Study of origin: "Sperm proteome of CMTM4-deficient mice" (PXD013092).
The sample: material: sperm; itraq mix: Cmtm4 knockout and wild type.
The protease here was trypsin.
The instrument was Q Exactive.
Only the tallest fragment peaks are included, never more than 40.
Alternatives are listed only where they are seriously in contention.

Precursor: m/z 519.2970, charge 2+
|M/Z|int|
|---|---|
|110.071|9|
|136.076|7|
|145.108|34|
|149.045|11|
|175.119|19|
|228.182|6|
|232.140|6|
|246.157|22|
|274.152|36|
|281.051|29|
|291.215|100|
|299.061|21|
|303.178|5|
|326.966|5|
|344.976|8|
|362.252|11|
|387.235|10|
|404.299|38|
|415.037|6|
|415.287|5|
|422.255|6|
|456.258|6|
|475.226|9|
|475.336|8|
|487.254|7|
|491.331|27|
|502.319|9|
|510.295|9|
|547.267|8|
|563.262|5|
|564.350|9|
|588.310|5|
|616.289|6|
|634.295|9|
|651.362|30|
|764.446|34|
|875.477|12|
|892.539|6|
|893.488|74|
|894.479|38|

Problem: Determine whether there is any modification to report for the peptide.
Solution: Yes. Reportable: an iTRAQ 4-plex tag on the N-terminus and an iTRAQ 4-plex tag on K7.

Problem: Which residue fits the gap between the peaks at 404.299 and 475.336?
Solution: The spacing comes out at 71.037. That corresponds to alanine (A), residue mass 71.037.

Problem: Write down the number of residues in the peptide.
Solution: A total of 7 residues.

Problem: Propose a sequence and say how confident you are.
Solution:
1. (+144.10)-SAMEALK(+144.10), probability 99%

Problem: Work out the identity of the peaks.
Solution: 145.108: intact tag, 232.140: b1, 291.215: y1, 303.178: b2, 404.299: y2, 475.336: y3, 510.295: prec-H2O^2, 563.262: b4, 616.289: b5-H2O, 634.295: b5

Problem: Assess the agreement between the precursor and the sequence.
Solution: The calculated m/z is 519.2988, so the error is -3.5 ppm.